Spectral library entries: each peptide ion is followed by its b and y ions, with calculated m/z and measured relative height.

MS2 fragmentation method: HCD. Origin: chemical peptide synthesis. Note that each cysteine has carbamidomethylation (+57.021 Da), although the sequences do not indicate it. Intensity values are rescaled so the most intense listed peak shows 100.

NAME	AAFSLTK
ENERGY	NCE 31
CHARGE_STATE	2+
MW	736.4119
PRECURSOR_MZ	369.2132
M/Z          I            ion
143.081      47           b2
147.113      23           y1
248.160      63           y2
290.150      2            b3
298.176      7            y5++
361.245      22           y3
448.277      64           y4
595.345      100          y5
666.382      35           y6
END

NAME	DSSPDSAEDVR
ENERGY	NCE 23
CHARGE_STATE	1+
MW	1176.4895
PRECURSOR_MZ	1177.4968
M/Z          I            ion
175.119      8            y1
274.187      100          y2
389.214      7            y3
589.294      2            y5
676.326      54           y6
888.406      3            y8
975.438      2            y9
1062.470     79           y10
END

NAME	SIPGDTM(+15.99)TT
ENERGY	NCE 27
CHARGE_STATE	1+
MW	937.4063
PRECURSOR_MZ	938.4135
M/Z          I            ion
201.123      1            b2
221.113      1            y2
298.176      1            b3
368.149      1            y3
469.196      2            y4
571.272      1            b6
584.223      1            y5
641.245      1            y6
718.308      1            b7
738.297      100          y7
819.355      1            b8
851.382      1            y8
END

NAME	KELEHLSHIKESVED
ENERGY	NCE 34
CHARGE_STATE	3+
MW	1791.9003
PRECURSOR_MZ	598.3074
M/Z          I            ion
134.045      100          y1
258.145      15           b2
263.087      27           y2
319.169      20           b5++
371.229      11           b3
375.711      5            b6++
419.227      10           b7++
478.738      23           y8++
487.756      30           b8++
500.271      20           b4
544.298      28           b9++
608.346      13           b10++
637.330      53           b5
647.325      9            y11++
672.867      14           b11++
706.325      25           y6
716.383      26           b12++
750.414      20           b6
765.917      21           b13++
768.389      9            y13++
819.409      18           y7
830.439      13           b14++
832.910      9            y14++
837.446      11           b7
956.468      12           y8
974.505      15           b8
1043.500     13           y9
1087.589     21           b9
1156.584     6            y10
END

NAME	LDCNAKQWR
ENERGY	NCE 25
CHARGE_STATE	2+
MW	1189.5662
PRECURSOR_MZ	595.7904
M/Z          I            ion
175.119      8            y1
229.118      7            b2
361.198      10           y2
389.149      6            b3
401.720      1            y6++
481.735      100          y7++
489.257      18           y3
503.192      1            b4
539.248      37           y8++
574.229      8            b5
617.352      17           y4
688.389      13           y5
702.324      3            b6
802.432      12           y6
830.383      6            b7
962.463      10           y7
1016.462     5            b8
1077.489     4            y8
END